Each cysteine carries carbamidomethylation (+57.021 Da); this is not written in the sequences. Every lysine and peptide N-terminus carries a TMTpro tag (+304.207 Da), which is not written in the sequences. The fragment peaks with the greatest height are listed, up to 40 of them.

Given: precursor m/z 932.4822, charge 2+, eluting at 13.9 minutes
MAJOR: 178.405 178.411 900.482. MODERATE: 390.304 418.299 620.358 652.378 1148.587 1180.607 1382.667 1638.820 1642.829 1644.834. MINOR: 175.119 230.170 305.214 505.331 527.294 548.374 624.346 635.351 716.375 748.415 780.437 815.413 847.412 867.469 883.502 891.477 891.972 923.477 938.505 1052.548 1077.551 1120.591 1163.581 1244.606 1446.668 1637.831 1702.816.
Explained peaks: 175.119 -> y1 | 305.214 -> cleaved tag | 390.304 -> a1 | 418.299 -> b1 | 505.331 -> b2 | 620.358 -> b3 | 652.378 -> y6-CH4SO | 716.375 -> y6 | 748.415 -> b4 | 780.437 -> y8-CH4SO | 867.469 -> y9-CH4SO | 900.482 -> parent-CH4SO^2 | 923.477 -> parent-H2O^2 | 938.505 -> y10-CH4SO | 1052.548 -> y11-CH4SO | 1077.551 -> b8 | 1120.591 -> a9 | 1148.587 -> b9 | 1180.607 -> y12-CH4SO | 1244.606 -> y12 | 1382.667 -> y14-CH4SO | 1446.668 -> y14
Possible peptides:
1. ISDQNASGAPPM[+15.9949]TVR, probability 99%
PTMs: oxidation on M12
Calculated monoisotopic mass: 1862.9481 Da
Error: +0.9 ppm
Intensity explained: 62%
Bond coverage: 7 of 14
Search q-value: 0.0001
Protein: TBC1 domain family member 22B (TBC1D22B, Q9NU19)
Protein positions: 167-181
Neutral mass: 1862.950 Da
Stretches of unproven order: N5-G8, P10-V14

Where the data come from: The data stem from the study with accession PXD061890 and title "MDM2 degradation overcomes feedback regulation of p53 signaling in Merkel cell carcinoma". Sample from Homo sapiens. enzyme=trypsin. Mass spectrometer Orbitrap Fusion Lumos, fragmentation HCD.